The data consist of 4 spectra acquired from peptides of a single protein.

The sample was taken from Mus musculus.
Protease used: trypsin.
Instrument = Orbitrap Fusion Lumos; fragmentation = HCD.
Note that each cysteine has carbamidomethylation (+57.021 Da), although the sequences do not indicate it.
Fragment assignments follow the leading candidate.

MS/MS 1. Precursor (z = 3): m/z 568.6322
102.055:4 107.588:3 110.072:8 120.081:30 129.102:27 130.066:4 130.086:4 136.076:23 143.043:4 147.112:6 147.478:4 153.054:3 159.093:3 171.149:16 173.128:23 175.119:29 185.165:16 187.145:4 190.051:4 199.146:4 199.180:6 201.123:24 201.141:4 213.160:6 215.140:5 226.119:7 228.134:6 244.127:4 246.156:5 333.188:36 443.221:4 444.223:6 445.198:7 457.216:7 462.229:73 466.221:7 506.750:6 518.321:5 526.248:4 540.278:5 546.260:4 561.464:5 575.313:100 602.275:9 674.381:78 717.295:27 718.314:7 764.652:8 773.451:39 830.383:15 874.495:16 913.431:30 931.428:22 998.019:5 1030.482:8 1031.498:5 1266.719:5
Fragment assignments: [(102.06, "E immonium"), (171.15, "int. VV-CO"), (173.13, "int. TV-CO"), (175.12, "y1"), (185.17, "int. VL-CO"), (187.15, "int. LT-CO"), (199.15, "int. VV"), (201.12, "int. TV"), (213.16, "int. VL"), (215.14, "int. LT"), (226.12, "b2-H2O"), (244.13, "b2"), (246.16, "y2"), (333.19, "y3"), (444.22, "y4-H2O"), (445.20, "y4-NH3"), (457.22, "b9-H2O++"), (462.23, "y4"), (466.22, "b9++"), (506.75, "b10-H2O++"), (575.31, "y5"), (602.28, "b6"), (674.38, "y6"), (717.30, "b7"), (773.45, "y7"), (830.38, "b8"), (874.50, "y8"), (913.43, "b9-H2O"), (931.43, "b9")]
Candidates, best first:
- DKGSVDDLTVVLESAR [very high]

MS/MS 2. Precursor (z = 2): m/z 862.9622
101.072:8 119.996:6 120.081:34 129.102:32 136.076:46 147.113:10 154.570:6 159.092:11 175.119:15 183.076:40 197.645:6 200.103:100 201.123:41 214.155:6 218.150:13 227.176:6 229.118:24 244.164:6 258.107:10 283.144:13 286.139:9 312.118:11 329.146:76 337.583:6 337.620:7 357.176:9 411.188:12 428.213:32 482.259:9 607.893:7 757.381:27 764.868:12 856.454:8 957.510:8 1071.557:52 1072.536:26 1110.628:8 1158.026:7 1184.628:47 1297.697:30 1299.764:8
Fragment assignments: [(101.07, "Q immonium"), (120.08, "F immonium"), (129.10, "y1-H2O"), (136.08, "Y immonium"), (147.11, "y1"), (183.08, "b2-NH3"), (200.10, "b2"), (201.12, "y2-NH3"), (218.15, "y2"), (227.18, "int. LI"), (229.12, "int. EV"), (258.11, "int. QE"), (312.12, "b3-NH3"), (329.15, "b3"), (357.18, "int. QEV"), (411.19, "b4-NH3"), (428.21, "b4"), (482.26, "y4"), (757.38, "y6"), (856.45, "y7"), (957.51, "y8"), (1071.56, "y9"), (1184.63, "y10")]
Candidates, best first:
- AQEVLINTVFQTYAK [very high]

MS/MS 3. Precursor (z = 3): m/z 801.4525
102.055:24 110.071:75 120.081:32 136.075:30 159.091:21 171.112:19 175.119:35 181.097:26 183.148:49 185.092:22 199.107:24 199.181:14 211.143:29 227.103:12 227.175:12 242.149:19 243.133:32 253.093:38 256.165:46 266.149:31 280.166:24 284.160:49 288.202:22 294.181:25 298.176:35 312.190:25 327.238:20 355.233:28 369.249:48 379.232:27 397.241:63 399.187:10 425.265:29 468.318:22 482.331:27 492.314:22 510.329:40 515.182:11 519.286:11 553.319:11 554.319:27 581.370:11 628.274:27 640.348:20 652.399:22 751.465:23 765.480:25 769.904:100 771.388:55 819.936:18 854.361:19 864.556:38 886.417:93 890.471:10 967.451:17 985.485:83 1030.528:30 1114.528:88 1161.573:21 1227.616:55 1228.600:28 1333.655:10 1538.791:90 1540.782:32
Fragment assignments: [(102.06, "E immonium"), (110.07, "H immonium"), (171.11, "int. AV"), (175.12, "y1"), (181.10, "int. PT-H2O"), (183.15, "a2"), (185.09, "int. PS"), (199.11, "int. PT"), (199.18, "int. LL-CO"), (211.14, "b2"), (227.18, "int. LL"), (242.15, "int. AAV"), (243.13, "int. LE"), (256.17, "int. LAA"), (266.15, "int. PSV-H2O"), (280.17, "b3-H2O"), (284.16, "int. PSV"), (288.20, "y2"), (294.18, "int. PTL-H2O"), (298.18, "b3"), (312.19, "int. PTL"), (355.23, "int. LAAV"), (369.25, "a4"), (379.23, "b4-H2O"), (397.24, "b4"), (425.27, "y3"), (482.33, "a5"), (492.31, "b5-H2O"), (510.33, "b5"), (553.32, "y4"), (554.32, "int. PTLLE"), (640.35, "y5"), (765.48, "b8"), (769.90, "y13++"), (771.39, "y6"), (864.56, "b9"), (886.42, "y7"), (890.47, "y16++"), (985.49, "y8"), (1114.53, "y9"), (1227.62, "y10"), (1538.79, "y13")]
Candidates, best first:
- LPSVLLAAVPTLLEVDMSQHLR [very high]
Likely also present: HDFDLPELVATMLNFHGVSTR, 3+, precursor 800.40. Ions: b2 253.09, y5 519.29, b5 628.27, b7 854.36, b8 967.45, y10 1161.57

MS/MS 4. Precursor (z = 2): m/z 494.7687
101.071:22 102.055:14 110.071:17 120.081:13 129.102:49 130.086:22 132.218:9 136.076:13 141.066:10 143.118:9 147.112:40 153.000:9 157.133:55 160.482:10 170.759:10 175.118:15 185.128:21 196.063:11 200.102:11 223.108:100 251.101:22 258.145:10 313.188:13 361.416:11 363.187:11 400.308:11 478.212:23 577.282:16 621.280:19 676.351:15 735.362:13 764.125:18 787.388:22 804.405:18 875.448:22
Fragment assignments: [(101.07, "Q immonium"), (129.10, "y1-H2O"), (130.09, "y1-NH3"), (147.11, "y1"), (157.13, "a2"), (185.13, "b2"), (313.19, "b3"), (363.19, "y3"), (478.21, "y4"), (577.28, "y5"), (676.35, "y6"), (787.39, "y7-NH3"), (804.41, "y7"), (875.45, "y8")]
Candidates, best first:
- IAQVVDTDK [very high]

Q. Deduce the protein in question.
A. URB2 ribosome biogenesis 2 homolog (S. cerevisiae) (Urb2, E9Q7L1).